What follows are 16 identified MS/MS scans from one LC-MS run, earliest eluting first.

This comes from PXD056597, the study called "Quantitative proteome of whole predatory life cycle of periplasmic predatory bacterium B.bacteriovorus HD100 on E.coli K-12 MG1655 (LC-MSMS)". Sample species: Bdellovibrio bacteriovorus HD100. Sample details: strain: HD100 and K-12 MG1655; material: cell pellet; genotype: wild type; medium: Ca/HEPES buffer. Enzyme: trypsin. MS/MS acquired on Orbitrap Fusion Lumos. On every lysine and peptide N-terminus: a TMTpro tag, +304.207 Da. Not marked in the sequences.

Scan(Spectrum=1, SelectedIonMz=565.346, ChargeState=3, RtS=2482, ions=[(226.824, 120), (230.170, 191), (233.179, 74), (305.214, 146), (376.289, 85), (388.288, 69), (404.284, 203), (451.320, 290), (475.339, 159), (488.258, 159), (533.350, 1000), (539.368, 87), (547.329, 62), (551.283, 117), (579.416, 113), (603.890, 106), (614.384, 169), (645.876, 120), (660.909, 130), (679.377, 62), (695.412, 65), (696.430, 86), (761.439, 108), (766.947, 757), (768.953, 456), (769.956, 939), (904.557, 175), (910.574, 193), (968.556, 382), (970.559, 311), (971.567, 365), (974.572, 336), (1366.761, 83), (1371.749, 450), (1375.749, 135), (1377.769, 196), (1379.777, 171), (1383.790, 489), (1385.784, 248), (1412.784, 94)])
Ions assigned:
y4 488.258
y8++ 645.876
b1 404.284
b3++ 475.339
b4++ 539.368
b5++ 603.890
b6++ 660.909
b7++ 696.430
a1 376.289
whole tag 305.214
Putative IDs:
* VLKQENAQR: 90%

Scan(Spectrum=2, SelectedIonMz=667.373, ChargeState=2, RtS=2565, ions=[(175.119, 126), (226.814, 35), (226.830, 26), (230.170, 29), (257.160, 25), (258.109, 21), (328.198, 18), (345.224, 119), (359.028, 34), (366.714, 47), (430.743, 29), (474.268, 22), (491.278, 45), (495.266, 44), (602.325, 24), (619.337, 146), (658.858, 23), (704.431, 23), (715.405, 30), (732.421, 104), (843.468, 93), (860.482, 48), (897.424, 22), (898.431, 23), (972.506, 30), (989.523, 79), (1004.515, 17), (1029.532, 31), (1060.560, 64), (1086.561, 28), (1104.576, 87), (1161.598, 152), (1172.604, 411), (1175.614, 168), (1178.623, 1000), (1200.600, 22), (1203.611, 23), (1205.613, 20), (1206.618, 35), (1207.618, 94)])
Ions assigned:
y1 175.119
y3 345.224
y4 474.268
y5 602.325
y6 715.405
y7 843.468
y8 972.506
b2 491.278
b3 619.337
b4 732.421
b5 860.482
b6 989.523
b7 1060.560
y2-NH3 257.160
y3-NH3 328.198
a4 704.431
precursor-NH3++ 658.858
Putative IDs:
* GEQLQEAVR: 99%

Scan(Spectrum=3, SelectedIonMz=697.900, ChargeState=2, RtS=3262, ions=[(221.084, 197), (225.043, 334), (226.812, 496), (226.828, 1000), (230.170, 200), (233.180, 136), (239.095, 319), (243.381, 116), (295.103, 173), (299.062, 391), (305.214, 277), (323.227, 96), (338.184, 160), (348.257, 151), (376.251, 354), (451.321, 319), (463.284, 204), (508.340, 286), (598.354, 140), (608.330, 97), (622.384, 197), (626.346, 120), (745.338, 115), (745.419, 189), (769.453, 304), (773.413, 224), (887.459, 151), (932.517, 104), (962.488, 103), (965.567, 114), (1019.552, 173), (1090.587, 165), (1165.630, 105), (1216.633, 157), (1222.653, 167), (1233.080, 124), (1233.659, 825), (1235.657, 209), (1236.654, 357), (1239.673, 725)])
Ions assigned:
y1 451.321
y2 508.340
y3 622.384
y4 769.453
y5 932.517
y6 1019.552
b1 376.251
b2 463.284
b3 626.346
b4 773.413
b5 887.459
b3-H2O 608.330
a1 348.257
a3 598.354
a4 745.419
whole tag 305.214
Putative IDs:
* ASYFNGK: 99%

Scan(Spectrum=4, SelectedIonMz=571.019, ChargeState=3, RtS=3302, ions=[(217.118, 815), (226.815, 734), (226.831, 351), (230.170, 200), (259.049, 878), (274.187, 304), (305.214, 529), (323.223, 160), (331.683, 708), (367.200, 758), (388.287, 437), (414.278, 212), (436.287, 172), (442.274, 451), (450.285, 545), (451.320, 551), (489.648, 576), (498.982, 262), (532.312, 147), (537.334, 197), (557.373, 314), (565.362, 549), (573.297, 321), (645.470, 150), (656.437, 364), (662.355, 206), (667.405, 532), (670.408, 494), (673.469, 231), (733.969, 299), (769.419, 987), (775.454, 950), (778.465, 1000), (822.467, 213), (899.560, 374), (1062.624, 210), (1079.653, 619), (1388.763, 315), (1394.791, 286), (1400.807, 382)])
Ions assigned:
y2 217.118
b3 673.469
b5 899.560
b5++ 450.285
b6 1062.624
b2-NH3 557.373
b3-NH3 656.437
a3 645.470
whole tag 305.214
Putative IDs:
* RLVPEYKPT: 95%

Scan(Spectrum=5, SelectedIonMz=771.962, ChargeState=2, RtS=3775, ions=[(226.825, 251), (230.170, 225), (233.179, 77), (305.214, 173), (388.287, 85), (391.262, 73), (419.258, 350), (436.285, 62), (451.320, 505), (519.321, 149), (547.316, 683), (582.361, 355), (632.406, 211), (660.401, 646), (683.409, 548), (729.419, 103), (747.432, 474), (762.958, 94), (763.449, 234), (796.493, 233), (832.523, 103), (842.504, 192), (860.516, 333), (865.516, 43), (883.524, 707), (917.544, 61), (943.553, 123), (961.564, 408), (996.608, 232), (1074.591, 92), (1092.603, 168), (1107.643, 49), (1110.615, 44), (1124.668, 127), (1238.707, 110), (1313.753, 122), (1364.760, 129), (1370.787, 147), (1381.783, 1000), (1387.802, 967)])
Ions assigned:
y1 451.320
y2 582.361
y3 683.409
y4 796.493
y5 883.524
y6 996.608
y7 1124.668
b1 419.258
b2 547.316
b3 660.401
b4 747.432
b5 860.516
b6 961.564
b7 1092.603
y5-H2O 865.516
y7-NH3 1107.643
b4-H2O 729.419
b5-H2O 842.504
b6-H2O 943.553
b7-H2O 1074.591
a1 391.262
a2 519.321
a3 632.406
a5 832.523
precursor-H2O++ 762.958
precursor-NH3++ 763.449
whole tag 305.214
Putative IDs:
* NQISLTMK: 99%

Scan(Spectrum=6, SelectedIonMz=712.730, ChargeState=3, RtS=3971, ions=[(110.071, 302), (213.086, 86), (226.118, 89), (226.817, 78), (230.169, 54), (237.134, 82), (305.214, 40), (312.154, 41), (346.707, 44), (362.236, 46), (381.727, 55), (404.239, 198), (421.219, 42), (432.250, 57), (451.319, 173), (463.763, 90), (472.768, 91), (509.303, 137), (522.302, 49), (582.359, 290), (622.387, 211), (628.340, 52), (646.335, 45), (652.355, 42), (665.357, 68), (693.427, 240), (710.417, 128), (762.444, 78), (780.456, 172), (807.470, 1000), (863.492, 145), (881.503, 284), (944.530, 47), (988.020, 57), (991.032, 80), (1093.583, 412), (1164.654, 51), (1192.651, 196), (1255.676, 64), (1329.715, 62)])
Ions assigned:
y1 451.319
y2 582.359
y3 710.417
y4 807.470
y4++ 404.239
y5 944.530
y5++ 472.768
y6++ 522.302
y8 1255.676
y8++ 628.340
b1 362.236
b2 509.303
b3 622.387
b4 693.427
b5 780.456
b6 881.503
b8 1093.583
b9 1192.651
b10 1329.715
b10++ 665.357
b5-H2O 762.444
b6-H2O 863.492
a9 1164.654
PD internal 213.086
PQ internal 226.118
VH internal 237.134
PDV internal 312.154
H immonium 110.071
whole tag 305.214
Putative IDs:
* GFLASTPDVHPQMK: 99%

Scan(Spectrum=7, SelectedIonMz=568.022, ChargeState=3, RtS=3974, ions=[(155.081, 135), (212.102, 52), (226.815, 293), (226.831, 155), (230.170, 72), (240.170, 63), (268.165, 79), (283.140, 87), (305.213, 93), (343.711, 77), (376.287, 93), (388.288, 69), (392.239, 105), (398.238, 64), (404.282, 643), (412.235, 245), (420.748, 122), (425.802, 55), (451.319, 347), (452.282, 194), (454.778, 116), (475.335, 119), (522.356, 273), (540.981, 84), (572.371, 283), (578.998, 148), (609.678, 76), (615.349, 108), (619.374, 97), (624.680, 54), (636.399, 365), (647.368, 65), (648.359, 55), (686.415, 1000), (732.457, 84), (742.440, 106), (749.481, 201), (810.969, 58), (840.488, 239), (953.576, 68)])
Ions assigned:
y1 451.319
y2 522.356
y3 636.399
y4 749.481
b1 404.282
b3 572.371
b4 686.415
b6 840.488
b7 953.576
y3-NH3 619.374
y4-NH3 732.457
a1 376.287
PG internal 155.081
NP internal 212.102
PGI internal 268.165
PAN internal 283.140
GILN internal 398.238
whole tag 305.213
Putative IDs:
* VPANPGILNAK: 99%

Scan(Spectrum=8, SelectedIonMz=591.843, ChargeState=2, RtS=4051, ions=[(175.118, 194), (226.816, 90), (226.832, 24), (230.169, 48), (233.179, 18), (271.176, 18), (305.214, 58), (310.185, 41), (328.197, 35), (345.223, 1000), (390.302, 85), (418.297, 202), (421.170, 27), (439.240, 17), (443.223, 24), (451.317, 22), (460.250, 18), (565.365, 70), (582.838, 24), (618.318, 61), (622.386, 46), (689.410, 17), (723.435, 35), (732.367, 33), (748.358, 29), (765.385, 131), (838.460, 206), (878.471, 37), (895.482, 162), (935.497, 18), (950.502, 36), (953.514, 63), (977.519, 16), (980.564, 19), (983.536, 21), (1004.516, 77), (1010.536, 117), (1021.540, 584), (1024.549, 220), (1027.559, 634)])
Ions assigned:
y1 175.118
y3 345.223
y4 460.250
y6 618.318
y7 765.385
b1 418.297
b2 565.365
b3 622.386
b4 723.435
b5 838.460
b6 895.482
y2-NH3 271.176
y3-NH3 328.197
y4-NH3 443.223
y7-NH3 748.358
a1 390.302
precursor-H2O++ 582.838
FGTD internal 421.170
whole tag 305.214
Putative IDs:
* LFGTDGIR: 99%

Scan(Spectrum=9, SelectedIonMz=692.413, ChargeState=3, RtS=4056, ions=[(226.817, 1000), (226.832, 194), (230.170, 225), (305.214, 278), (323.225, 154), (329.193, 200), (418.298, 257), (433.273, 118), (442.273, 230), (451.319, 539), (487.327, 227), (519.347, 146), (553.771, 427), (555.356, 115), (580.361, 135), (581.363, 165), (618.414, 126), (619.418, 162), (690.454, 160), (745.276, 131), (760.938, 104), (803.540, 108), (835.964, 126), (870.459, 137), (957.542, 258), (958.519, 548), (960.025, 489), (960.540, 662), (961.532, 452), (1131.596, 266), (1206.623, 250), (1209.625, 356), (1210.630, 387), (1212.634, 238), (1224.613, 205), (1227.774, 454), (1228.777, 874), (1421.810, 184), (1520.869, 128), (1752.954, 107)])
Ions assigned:
y3 329.193
y6++ 487.327
y10 1421.810
y11 1520.869
y11++ 760.938
b1 442.273
b2 555.356
whole tag 305.214
Putative IDs:
* HLVGEFDLKVPGR: 90%

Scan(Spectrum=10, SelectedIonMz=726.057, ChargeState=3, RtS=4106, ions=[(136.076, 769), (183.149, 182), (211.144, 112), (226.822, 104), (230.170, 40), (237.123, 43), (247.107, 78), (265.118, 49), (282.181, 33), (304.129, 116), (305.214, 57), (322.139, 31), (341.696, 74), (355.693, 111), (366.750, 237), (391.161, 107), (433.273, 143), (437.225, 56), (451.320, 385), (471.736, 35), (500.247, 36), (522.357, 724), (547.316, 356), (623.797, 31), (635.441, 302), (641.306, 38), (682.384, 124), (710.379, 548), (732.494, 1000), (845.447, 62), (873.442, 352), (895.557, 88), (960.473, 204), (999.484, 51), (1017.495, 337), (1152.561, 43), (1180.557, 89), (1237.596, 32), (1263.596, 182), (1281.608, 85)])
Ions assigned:
y1 451.320
y2 522.357
y3 635.441
y4 732.494
y4++ 366.750
y5 895.557
b1 433.273
b2 547.316
b3 710.379
b4 873.442
b5 960.473
b6 1017.495
b7 1180.557
b8 1281.608
b6-H2O 999.484
b8-H2O 1263.596
a3 682.384
a4 845.447
a7 1152.561
PL-CO internal 183.149
PL internal 211.144
YT-CO internal 237.123
YT-H2O internal 247.107
YT internal 265.118
PLA internal 282.181
GYT-H2O internal 304.129
GYT internal 322.139
Y immonium 136.076
whole tag 305.214
Putative IDs:
* QNYYSGYTYPLAK: 99%

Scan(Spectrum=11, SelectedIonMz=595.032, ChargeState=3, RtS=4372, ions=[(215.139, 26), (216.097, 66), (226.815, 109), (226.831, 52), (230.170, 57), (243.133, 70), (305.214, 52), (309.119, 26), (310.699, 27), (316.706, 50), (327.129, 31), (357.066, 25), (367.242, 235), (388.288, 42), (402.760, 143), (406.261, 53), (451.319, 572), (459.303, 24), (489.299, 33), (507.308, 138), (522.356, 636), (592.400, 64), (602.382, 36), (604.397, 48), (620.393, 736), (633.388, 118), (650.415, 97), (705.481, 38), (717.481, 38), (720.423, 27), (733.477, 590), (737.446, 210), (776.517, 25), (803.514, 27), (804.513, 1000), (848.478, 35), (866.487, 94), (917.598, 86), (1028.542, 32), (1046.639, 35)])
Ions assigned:
y1 451.319
y2 522.356
y3 650.415
y4 737.446
y5 866.487
b1 406.261
b2 507.308
b3 620.393
b4 733.477
b5 804.513
b6 917.598
b7 1046.639
y3-NH3 633.388
y4-NH3 720.423
y5-H2O 848.478
b2-H2O 489.299
b3-H2O 602.382
a3 592.400
a4 705.481
a5 776.517
TL internal 215.139
SQ internal 216.097
IE internal 243.133
whole tag 305.214
Putative IDs:
* TTLLAIESQAK: 99%

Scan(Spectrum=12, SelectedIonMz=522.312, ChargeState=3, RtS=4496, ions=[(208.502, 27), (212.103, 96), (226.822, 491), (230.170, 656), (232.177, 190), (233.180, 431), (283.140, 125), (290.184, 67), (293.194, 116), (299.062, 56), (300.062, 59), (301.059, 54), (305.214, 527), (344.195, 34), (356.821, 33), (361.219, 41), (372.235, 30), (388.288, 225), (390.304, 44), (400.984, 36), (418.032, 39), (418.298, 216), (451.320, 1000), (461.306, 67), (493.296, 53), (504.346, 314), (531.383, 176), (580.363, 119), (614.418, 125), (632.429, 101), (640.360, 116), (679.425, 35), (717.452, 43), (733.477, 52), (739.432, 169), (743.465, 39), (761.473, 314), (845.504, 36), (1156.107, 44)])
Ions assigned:
y1 451.320
y2 580.363
y3 679.425
b2 493.296
b3 640.360
b4 739.432
whole tag 305.214
Putative IDs:
* STFVFVEK: 98%

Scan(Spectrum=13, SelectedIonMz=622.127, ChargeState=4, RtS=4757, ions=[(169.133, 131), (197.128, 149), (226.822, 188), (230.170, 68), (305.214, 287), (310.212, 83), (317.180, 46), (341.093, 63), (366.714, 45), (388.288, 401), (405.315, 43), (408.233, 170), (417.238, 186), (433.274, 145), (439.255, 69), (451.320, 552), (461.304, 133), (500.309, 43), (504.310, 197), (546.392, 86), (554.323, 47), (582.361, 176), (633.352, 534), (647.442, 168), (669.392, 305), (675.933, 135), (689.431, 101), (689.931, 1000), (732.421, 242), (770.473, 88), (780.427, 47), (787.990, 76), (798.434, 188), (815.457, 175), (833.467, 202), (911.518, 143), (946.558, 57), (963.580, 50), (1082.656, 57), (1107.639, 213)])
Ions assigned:
y1 451.320
y2 582.361
y3 669.392
y4 798.434
y5 911.518
y7 1107.639
y7++ 554.323
y8++ 770.473
b1 433.274
b2 504.310
b3 633.352
b4 732.421
b5 833.467
b6 946.558
b7++ 689.931
b9++ 787.990
y4-H2O 780.427
b5-H2O 815.457
PV-CO internal 169.133
PV internal 197.128
PVL internal 310.212
PVLE internal 439.255
LK internal 546.392
TLK internal 647.442
whole tag 305.214
Putative IDs:
* QAEVTLKPVLESMK: 99%

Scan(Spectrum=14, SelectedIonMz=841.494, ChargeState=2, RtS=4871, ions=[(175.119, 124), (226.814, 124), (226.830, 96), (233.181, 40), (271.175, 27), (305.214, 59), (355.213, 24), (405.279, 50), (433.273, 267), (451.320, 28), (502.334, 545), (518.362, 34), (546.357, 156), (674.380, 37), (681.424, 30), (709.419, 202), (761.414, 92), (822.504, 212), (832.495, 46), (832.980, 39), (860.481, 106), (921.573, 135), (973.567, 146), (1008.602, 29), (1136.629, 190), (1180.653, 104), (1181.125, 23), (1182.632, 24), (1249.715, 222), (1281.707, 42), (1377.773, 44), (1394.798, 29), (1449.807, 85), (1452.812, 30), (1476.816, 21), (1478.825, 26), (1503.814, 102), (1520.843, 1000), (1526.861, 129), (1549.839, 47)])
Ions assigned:
y1 175.119
y4 502.334
y6 674.380
y7 761.414
y8 860.481
y9 973.567
y10 1136.629
y11 1249.715
b1 433.273
b2 546.357
b3 709.419
b4 822.504
b5 921.573
b6 1008.602
b8 1180.653
b9 1281.707
y2-NH3 271.175
a1 405.279
a2 518.362
a3 681.424
precursor-H2O++ 832.495
precursor-NH3++ 832.980
whole tag 305.214
Putative IDs:
* QLYLVSGDTLLR: 99%

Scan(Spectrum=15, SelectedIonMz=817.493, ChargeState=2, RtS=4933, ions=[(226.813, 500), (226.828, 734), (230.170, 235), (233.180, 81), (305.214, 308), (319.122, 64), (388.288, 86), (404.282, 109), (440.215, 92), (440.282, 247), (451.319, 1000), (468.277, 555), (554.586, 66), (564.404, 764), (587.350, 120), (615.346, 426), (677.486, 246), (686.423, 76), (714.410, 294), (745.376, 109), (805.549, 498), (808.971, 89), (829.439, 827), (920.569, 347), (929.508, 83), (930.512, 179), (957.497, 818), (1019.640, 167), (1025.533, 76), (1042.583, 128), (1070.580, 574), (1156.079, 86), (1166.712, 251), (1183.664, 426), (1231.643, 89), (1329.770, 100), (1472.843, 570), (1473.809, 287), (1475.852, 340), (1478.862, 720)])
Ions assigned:
y1 451.319
y2 564.404
y3 677.486
y4 805.549
y5 920.569
y6 1019.640
y7 1166.712
b1 468.277
b2 615.346
b3 714.410
b4 829.439
b5 957.497
b6 1070.580
b7 1183.664
a1 440.282
a2 587.350
a3 686.423
a5 929.508
a6 1042.583
whole tag 305.214
Putative IDs:
* YFVDQIIK: 99%

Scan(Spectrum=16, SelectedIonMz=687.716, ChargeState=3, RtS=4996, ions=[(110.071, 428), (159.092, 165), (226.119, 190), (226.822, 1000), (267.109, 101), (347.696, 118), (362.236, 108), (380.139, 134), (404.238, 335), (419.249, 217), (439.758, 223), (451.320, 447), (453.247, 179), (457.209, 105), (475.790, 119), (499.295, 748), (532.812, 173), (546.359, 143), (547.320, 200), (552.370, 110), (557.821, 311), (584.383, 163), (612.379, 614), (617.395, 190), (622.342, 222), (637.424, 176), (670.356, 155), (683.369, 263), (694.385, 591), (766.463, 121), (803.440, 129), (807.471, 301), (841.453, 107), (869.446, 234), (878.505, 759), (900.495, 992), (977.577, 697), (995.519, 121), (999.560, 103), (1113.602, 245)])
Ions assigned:
y1 451.320
y3 637.424
y4 766.463
y7++ 547.320
b3 683.369
b4 869.446
a4 841.453
W immonium 159.092
Putative IDs:
* YSQWVPMVESVK: 90%
Probable co-eluting peptide: GHIPGALNVPWTELVR, charge 3, m/z 688.39; its peaks: b2 499.295, b3 612.379, y6 803.440, y7 900.495, y8 999.560, y9 1113.602